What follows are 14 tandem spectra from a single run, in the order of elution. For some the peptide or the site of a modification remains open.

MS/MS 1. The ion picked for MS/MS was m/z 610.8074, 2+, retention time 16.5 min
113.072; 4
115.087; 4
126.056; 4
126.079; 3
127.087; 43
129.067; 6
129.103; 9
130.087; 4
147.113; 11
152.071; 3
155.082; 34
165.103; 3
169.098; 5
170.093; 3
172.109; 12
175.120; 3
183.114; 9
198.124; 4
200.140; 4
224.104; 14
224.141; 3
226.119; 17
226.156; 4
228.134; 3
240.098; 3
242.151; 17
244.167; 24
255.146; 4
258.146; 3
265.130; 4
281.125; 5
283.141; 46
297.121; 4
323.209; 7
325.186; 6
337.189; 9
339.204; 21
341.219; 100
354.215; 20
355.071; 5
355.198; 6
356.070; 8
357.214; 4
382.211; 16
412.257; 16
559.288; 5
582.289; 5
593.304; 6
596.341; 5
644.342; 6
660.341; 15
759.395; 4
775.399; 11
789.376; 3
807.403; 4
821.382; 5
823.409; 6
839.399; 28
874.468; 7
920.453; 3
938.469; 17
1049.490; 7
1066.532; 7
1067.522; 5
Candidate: unidentified
Neutral mass: 1219.600 Da

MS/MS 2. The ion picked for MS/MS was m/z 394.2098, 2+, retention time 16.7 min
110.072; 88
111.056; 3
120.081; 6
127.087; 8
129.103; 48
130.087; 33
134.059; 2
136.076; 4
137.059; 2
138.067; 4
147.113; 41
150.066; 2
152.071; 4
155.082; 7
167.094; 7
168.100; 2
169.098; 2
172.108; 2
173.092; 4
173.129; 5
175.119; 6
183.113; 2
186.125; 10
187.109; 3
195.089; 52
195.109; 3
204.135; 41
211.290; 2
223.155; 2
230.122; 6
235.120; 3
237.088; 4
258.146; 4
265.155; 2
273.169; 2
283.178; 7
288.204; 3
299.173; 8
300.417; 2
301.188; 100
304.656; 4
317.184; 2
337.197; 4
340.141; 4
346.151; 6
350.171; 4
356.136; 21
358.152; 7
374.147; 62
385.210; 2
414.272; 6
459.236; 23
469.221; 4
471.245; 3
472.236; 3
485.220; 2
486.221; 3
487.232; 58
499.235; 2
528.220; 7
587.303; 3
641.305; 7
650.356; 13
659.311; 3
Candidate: unknown
Neutral mass: 786.405 Da

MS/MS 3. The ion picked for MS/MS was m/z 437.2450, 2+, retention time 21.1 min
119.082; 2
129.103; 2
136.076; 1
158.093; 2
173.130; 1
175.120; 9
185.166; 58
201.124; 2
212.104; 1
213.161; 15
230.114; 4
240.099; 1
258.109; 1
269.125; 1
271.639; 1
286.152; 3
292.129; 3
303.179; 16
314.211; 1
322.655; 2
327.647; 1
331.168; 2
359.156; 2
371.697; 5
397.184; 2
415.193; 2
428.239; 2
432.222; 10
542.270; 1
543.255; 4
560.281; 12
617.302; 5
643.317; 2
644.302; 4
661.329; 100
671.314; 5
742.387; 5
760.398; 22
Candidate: IVTQEQR (prob. 99%)
Intensity explained: 93%
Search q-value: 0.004
Neutral mass: 872.475 Da
Fragment assignments: 158.09 y1-NH3, 173.13 int. VT-CO, 175.12 y1, 185.17 a2, 201.12 int. VT, 212.10 int. TQ-H2O, 213.16 b2, 230.11 int. TQ, 240.10 int. QE-H2O, 258.11 int. QE, 271.64 y4-H2O²⁺, 286.15 y2-NH3, 303.18 y2, 314.21 b3, 322.66 y5-NH3²⁺, 331.17 y5²⁺, 359.16 int. TQE, 371.70 y6-H2O²⁺, 415.19 y3-NH3, 428.24 parent-H2O²⁺, 432.22 y3, 542.27 y4-H2O, 543.26 y4-NH3, 560.28 y4, 643.32 y5-H2O, 644.30 y5-NH3, 661.33 y5, 742.39 y6-H2O, 760.40 y6

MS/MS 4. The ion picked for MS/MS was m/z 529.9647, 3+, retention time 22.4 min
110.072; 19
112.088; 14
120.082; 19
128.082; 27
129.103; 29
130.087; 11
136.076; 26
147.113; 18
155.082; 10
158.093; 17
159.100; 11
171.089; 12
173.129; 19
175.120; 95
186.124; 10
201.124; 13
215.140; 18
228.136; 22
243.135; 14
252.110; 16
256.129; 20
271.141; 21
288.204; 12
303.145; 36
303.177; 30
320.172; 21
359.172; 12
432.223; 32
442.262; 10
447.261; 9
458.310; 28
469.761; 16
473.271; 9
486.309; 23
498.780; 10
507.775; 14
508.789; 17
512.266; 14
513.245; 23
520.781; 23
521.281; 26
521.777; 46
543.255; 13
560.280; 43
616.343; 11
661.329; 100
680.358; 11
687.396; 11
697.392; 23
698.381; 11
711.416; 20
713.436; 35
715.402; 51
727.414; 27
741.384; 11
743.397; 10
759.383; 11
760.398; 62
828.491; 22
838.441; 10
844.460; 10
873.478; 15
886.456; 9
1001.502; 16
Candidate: IESK[Carbamidomethyl]TVIVTQEQR (prob. 65%) / [Carbamidomethyl]-IESKTVIVTQEQR (prob. 5%) / something else (prob. 30%)
Positional isomers that this scan does not fully resolve.
Neutral mass: 1586.872 Da
Fragment assignments, taking the likeliest candidate: 112.09 Imm-R-NH3, 158.09 y1-NH3, 175.12 y1, 215.14 a2, 243.14 b2, 303.18 y2, 432.22 y3, 473.27 int. SK[Carbamidomethyl]TV, 543.26 y4-NH3, 560.28 y4, 661.33 y5, 697.39 b6-H2O, 698.38 b6-NH3, 715.40 b6, 760.40 y6, 828.49 b7, 873.48 y7

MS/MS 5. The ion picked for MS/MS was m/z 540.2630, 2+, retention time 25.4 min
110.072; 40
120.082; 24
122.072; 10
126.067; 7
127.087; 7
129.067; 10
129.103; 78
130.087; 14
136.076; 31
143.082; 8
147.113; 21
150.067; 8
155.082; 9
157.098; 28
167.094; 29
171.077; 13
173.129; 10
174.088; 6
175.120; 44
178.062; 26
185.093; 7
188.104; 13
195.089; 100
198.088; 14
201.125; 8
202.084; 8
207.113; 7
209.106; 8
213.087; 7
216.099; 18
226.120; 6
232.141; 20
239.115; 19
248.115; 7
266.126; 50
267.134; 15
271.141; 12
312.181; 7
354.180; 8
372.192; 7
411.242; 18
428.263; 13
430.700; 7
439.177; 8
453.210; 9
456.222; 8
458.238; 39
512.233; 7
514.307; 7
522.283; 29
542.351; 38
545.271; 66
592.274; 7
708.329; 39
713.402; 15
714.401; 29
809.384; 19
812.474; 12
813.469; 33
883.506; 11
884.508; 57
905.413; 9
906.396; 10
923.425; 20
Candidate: unassigned
Neutral mass: 1078.511 Da

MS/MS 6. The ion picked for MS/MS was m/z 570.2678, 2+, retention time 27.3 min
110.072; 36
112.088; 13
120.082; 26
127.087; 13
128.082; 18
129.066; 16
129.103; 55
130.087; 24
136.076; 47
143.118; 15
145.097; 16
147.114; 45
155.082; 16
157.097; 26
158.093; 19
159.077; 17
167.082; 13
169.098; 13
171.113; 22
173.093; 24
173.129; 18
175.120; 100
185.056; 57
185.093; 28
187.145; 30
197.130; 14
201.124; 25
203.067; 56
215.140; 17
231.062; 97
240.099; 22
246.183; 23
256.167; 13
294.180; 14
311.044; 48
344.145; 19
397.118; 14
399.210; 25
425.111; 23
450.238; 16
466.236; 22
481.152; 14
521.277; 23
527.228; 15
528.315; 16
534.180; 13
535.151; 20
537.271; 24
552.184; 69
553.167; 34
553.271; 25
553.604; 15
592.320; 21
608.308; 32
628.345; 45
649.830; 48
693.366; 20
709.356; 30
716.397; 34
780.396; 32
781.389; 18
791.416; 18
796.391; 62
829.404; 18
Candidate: DDISTAAGM[Dioxidation]VK (prob. 85%) / something else (prob. 15%)
Intensity explained: 27%
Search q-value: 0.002
Neutral mass: 1138.521 Da
Fragment assignments: 129.10 y1-H2O, 130.09 y1-NH3, 147.11 y1, 203.07 a2, 231.06 b2, 246.18 y2, 344.15 b3, 466.24 y4, 537.27 y5, 608.31 y6, 709.36 y7, 796.39 y8

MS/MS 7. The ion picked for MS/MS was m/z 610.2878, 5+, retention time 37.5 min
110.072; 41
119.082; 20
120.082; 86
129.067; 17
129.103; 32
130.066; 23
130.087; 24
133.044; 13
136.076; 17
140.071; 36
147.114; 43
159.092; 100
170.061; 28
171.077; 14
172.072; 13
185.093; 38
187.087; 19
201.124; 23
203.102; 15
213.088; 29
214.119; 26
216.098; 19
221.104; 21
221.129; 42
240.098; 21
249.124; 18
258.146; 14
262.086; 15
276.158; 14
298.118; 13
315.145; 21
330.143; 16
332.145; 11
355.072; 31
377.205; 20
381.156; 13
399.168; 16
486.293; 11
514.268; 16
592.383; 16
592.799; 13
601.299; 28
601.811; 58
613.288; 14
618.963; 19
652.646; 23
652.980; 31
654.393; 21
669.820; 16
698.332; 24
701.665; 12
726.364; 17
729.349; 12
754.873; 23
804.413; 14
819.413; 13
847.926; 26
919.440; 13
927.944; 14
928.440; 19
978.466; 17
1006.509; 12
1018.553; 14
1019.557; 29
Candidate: ETWQQGNTFTC[Carbamidomethyl]SVLH[Carbamidomethyl]EGLHNHHTEK (prob. 25%) / ETWQQGNTFTC[Carbamidomethyl]SVLHEGLHNH[Carbamidomethyl]HTEK (prob. 20%) / ETWQQGNTFTC[Carbamidomethyl]SVLHEGLH[Carbamidomethyl]NHHTEK (prob. 20%) / ETWQQGNTFTC[Carbamidomethyl]SVLHE[Carbamidomethyl]GLHNHHTEK (prob. 5%) / something else (prob. 30%)
Positional isomers that this scan does not fully resolve.
Neutral mass: 3046.403 Da
Fragment assignments, taking the likeliest candidate: 110.07 Imm-H, 120.08 Imm-F, 129.10 y1-H2O, 130.09 y1-NH3, 133.04 Imm-C(cam), 147.11 y1, 159.09 Imm-W, 172.07 int. GN, 203.10 a2, 213.09 b2-H2O, 216.10 int. NT, 249.12 y4-NH3²⁺, 258.15 y2-H2O, 262.09 int. TC[Carbamidomethyl], 276.16 y2, 315.15 int. WQ, 377.21 y3, 381.16 int. H[Carbamidomethyl]EG, 399.17 b3-H2O, 514.27 y4, 601.30 y10²⁺, 618.96 y15³⁺, 652.65 y16³⁺, 652.98 y16³⁺ M+1, 698.33 y11²⁺, 701.67 y17³⁺, 754.87 y12²⁺, 804.41 y13²⁺, 847.93 y14²⁺, 927.94 y15²⁺, 928.44 y15²⁺ M+1, 978.47 y16²⁺

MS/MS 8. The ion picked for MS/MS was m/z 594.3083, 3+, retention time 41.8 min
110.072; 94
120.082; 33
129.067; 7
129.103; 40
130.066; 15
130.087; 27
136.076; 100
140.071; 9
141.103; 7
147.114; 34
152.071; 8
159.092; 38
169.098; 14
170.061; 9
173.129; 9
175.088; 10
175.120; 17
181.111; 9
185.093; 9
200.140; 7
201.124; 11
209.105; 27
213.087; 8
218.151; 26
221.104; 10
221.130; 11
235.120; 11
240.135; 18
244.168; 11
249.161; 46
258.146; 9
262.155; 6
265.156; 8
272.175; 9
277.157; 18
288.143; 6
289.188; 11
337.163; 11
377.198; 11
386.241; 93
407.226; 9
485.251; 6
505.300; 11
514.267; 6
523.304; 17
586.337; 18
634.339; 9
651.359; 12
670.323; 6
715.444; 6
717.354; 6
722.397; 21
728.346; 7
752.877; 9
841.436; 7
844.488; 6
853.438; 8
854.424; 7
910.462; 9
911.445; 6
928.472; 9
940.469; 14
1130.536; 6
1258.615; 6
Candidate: YLAH[Carbamidomethyl]WLSMAQHPAAK (prob. 60%) / something else (prob. 40%)
Neutral mass: 1779.903 Da
Fragment assignments: 110.07 Imm-H, 129.10 y1-H2O, 130.09 y1-NH3, 136.08 Imm-Y, 141.10 int. PA-CO, 147.11 y1, 159.09 Imm-W, 169.10 int. PA, 200.14 y2-H2O, 201.12 y2-NH3, 218.15 y2, 235.12 int. HP, 240.14 int. PAA, 249.16 a2, 262.16 y5²⁺, 277.16 b2, 289.19 y3, 337.16 int. AQH, 386.24 y4, 523.30 y5, 634.34 y6-NH3, 651.36 y6, 717.35 y12²⁺, 722.40 y7, 728.35 b5, 752.88 y13²⁺, 841.44 b6, 853.44 y8, 910.46 b7-H2O, 928.47 b7, 940.47 y9, 1130.54 b9, 1258.62 b10

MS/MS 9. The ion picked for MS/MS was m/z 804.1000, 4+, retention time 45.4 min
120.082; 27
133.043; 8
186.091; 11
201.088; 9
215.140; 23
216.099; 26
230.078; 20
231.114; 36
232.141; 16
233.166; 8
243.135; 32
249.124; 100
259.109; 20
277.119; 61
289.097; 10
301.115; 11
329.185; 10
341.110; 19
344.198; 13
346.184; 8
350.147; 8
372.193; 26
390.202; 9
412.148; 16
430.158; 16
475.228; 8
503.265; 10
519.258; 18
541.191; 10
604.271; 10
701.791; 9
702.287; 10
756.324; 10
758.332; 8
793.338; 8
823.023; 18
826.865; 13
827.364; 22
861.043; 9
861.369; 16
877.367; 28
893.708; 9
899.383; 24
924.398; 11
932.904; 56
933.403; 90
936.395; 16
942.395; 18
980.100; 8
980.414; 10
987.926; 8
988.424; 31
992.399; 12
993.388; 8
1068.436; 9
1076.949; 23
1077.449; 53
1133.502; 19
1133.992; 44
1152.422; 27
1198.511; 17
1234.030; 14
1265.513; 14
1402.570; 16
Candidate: EFLENNAELC[Carbamidomethyl]QPDHIHIC[Carbamidomethyl]DGSEEENGR as its M+1 isotope (prob. 55%) / EFLENNAELC[Carbamidomethyl]Q[Deamidated]PDHIHIC[Carbamidomethyl]DGSEEENGR (prob. 20%) / EFLENN[Deamidated]AELC[Carbamidomethyl]QPDHIHIC[Carbamidomethyl]DGSEEENGR (prob. 5%) / EFLEN[Deamidated]NAELC[Carbamidomethyl]QPDHIHIC[Carbamidomethyl]DGSEEENGR (prob. 5%) / something else (prob. 15%)
Neutral mass: 3212.371 Da (M+1 peak)
Fragment assignments, taking the likeliest candidate: 120.08 Imm-F, 133.04 Imm-C(cam), 201.09 int. AE, 215.14 int. LE-CO, 232.14 y2, 243.14 int. LE, 249.12 a2, 259.11 b2-H2O, 277.12 b2, 289.10 int. C[Carbamidomethyl]Q, 301.12 int. ENG, 346.18 y3, 350.15 int. PDH, 372.19 b3-H2O, 390.20 b3, 430.16 int. EENG, 475.23 y4, 604.27 y5, 701.79 y12²⁺, 702.29 y12²⁺ M+1, 758.33 y13²⁺, 826.87 y14²⁺, 827.36 b21³⁺, 877.37 y8, 924.40 y16-NH3²⁺, 932.90 y16²⁺, 933.40 y16²⁺ M+1, 987.93 y17-H2O²⁺, 988.42 y17-NH3²⁺, 992.40 y9, 1068.44 y18-NH3²⁺, 1076.95 y18²⁺, 1077.45 y18²⁺ M+1, 1133.50 y19²⁺, 1152.42 y10, 1265.51 y11, 1402.57 y12

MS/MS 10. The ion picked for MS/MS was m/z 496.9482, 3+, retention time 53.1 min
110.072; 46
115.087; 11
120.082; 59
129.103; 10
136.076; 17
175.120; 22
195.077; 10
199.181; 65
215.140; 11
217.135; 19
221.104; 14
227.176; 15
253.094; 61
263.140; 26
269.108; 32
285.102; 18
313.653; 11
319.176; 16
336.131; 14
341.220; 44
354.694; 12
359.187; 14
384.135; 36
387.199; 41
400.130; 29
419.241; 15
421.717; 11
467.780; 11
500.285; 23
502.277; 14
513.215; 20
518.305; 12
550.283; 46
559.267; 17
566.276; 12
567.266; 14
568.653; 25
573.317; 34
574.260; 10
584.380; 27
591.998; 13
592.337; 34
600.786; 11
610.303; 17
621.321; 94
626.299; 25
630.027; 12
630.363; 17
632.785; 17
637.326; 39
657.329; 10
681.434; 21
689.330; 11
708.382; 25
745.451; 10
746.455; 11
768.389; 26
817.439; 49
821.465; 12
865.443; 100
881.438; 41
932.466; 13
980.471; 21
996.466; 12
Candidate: NPELTLIAHLPDR (prob. 99%)
Intensity explained: 16%
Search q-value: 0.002
Neutral mass: 1487.823 Da
Fragment assignments: 110.07 Imm-H, 175.12 y1, 195.08 b2-NH3, 319.18 y5²⁺, 354.69 y6²⁺, 387.20 y3, 467.78 y8²⁺, 500.29 y4, 518.31 y9²⁺, 630.36 y11-H2O²⁺, 708.38 y6, 821.47 y7

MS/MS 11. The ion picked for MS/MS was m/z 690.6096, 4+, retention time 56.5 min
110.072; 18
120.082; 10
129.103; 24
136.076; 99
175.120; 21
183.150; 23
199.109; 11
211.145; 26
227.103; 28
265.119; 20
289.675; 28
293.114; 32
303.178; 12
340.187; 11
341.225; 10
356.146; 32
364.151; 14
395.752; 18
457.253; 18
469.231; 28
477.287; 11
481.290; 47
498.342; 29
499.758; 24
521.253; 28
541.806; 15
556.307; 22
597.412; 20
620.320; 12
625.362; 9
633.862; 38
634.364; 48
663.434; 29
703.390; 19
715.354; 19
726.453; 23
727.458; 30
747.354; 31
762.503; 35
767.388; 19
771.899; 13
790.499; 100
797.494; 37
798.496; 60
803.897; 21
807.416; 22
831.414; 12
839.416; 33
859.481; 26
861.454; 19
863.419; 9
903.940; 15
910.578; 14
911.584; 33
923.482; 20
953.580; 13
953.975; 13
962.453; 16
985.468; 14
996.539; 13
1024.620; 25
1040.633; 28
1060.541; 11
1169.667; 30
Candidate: RPAGVPLVYEALSW[Dioxidation]QHGVFVGAAM[Oxidation]R (prob. 85%) / something else (prob. 15%)
Intensity explained: 53%
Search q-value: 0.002
Neutral mass: 2758.409 Da
Fragment assignments: 110.07 Imm-H, 120.08 Imm-F, 136.08 Imm-Y, 175.12 y1, 289.68 b6²⁺, 364.15 int. YEA, 395.75 b8²⁺, 457.25 y5-CH4SO, 477.29 b9²⁺, 481.29 b5, 521.25 y5, 541.81 b10²⁺, 620.32 y6, 633.86 b12²⁺, 634.36 b12²⁺ M+1, 703.39 y7-CH4SO, 715.35 y13-CH4SO²⁺, 747.35 y13²⁺, 762.50 a8, 767.39 y7, 771.90 y14-CH4SO²⁺, 790.50 b8, 803.90 y14²⁺, 807.42 y15-CH4SO²⁺, 839.42 y15²⁺, 859.48 y9-CH4SO, 903.94 y16²⁺, 923.48 y9, 985.47 y17²⁺, 996.54 y10-CH4SO, 1060.54 y10

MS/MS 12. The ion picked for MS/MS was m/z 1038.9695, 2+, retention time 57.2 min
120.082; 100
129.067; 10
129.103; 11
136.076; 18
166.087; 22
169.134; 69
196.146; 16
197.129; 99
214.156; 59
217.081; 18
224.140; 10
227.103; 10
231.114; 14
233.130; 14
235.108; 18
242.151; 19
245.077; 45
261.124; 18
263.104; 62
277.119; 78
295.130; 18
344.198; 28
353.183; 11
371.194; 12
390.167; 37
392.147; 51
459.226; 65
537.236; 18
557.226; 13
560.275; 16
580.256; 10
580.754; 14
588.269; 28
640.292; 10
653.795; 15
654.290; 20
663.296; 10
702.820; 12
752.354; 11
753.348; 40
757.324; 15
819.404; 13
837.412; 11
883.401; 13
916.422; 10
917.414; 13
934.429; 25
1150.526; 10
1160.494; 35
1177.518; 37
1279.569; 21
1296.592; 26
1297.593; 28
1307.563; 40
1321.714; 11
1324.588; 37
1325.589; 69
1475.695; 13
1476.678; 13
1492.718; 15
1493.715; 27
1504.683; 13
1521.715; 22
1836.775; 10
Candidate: QIEYERN[Deamidated]NEFPVFDEF (prob. 95%)
Intensity explained: 73%
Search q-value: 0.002
Neutral mass: 2075.924 Da
Fragment assignments: 120.08 Imm-F, 136.08 Imm-Y, 166.09 y1, 169.13 int. PV-CO, 197.13 int. PV, 214.16 a2, 217.08 int. DE-CO, 224.14 b2-H2O, 235.11 int. FD-CO, 242.15 b2, 245.08 int. DE, 263.10 int. FD, 277.12 y2-H2O, 295.13 y2, 344.20 int. FPV, 353.18 b3-H2O, 371.19 b3, 392.15 y3-H2O, 459.23 int. PVFD, 557.23 y4, 580.26 b9-H2O²⁺, 580.75 b9-NH3²⁺, 588.27 int. PVFDE, 653.80 b10-H2O²⁺, 654.29 b10-NH3²⁺, 663.30 b5, 753.35 y6, 819.40 b6, 883.40 b14-NH3²⁺, 916.42 b7-H2O, 934.43 b7, 1160.49 b9-NH3, 1177.52 b9, 1296.59 a10, 1297.59 a10 M+1, 1307.56 b10-NH3, 1324.59 b10

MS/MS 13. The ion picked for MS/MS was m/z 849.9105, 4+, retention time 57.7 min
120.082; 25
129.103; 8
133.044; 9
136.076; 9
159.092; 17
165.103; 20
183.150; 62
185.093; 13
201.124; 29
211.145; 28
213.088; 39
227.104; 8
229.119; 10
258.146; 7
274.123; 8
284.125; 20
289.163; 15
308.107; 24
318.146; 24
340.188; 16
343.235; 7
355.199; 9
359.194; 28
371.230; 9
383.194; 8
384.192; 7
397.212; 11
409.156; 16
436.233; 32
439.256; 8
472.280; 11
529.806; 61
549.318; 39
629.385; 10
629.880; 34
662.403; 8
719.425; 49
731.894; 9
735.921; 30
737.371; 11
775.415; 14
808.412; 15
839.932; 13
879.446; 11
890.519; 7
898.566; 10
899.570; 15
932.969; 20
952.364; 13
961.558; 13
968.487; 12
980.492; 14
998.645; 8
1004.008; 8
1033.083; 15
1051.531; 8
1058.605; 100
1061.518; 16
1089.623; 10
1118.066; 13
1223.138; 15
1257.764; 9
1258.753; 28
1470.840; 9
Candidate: FC[Carbamidomethyl]TPASQC[Carbamidomethyl]PIIDAAWESPEGVPIEGIIFGGR with a sodium ion in place of a proton (+21.982 Da) (unlocalised) (prob. 90%)
Neutral mass: 3395.613 Da
Fragment assignments: 120.08 Imm-F, 133.04 Imm-C(cam), 159.09 Imm-W, 183.15 int. PI-CO, 185.09 int. SP, 201.12 int. ID-CO, 211.15 int. PI, 229.12 int. ID, 289.16 y3, 308.11 b2, 340.19 int. PIE, 384.19 int. PASQ, 397.21 int. PIEG, 409.16 b3, 436.23 y4, 439.26 int. PIID, 472.28 y9-H2O²⁺, 529.81 y10²⁺, 549.32 y5, 662.40 y6, 719.43 y7, 731.89 y14²⁺, 775.42 y15²⁺, 839.93 y16²⁺, 932.97 y17²⁺, 952.36 b8, 961.56 y9, 968.49 y18²⁺, 1004.01 y19²⁺, 1058.61 y10, 1061.52 y20²⁺, 1118.07 y21²⁺, 1223.14 y23²⁺

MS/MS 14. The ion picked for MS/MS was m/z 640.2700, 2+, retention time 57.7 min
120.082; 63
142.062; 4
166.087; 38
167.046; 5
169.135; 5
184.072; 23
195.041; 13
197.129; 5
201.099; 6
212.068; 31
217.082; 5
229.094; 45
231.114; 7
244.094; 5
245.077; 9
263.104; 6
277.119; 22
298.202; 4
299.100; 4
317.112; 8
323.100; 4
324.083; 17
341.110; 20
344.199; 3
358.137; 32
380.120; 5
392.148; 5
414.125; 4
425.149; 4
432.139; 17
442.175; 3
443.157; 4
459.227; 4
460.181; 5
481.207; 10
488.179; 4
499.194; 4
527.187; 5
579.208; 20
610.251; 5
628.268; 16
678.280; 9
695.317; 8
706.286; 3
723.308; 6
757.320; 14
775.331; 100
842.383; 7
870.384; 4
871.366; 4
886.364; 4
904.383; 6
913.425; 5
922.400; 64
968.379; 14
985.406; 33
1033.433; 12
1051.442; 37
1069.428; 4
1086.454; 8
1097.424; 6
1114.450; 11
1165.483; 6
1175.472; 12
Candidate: NNEFPVFDEF + a sodium ion in place of a proton (+21.982 Da) (site open) (prob. 90%)
Neutral mass: 1278.525 Da
Fragment assignments: 120.08 Imm-F, 166.09 y1, 169.14 int. PV-CO, 197.13 int. PV, 201.10 a2, 212.07 b2-NH3, 229.09 b2, 244.09 int. NE, 277.12 y2-H2O, 341.11 b3-NH3, 344.20 int. FPV, 358.14 b3, 414.13 y3-H2O, 432.14 y3, 481.21 int. PVFD[Cation:Na], 488.18 b4-NH3, 579.21 y4, 610.25 int. PVFD[Cation:Na]E, 678.28 y5, 757.32 y6-H2O, 775.33 y6, 904.38 y7-H2O, 922.40 y7, 968.38 b8-NH3, 985.41 b8, 1033.43 y8-H2O, 1051.44 y8, 1086.45 a9, 1097.42 b9-NH3, 1114.45 b9, 1165.48 y9

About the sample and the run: Sample species: Homo sapiens. For digestion, trypsin was used. The instrument was Q Exactive, and the fragmentation method was HCD.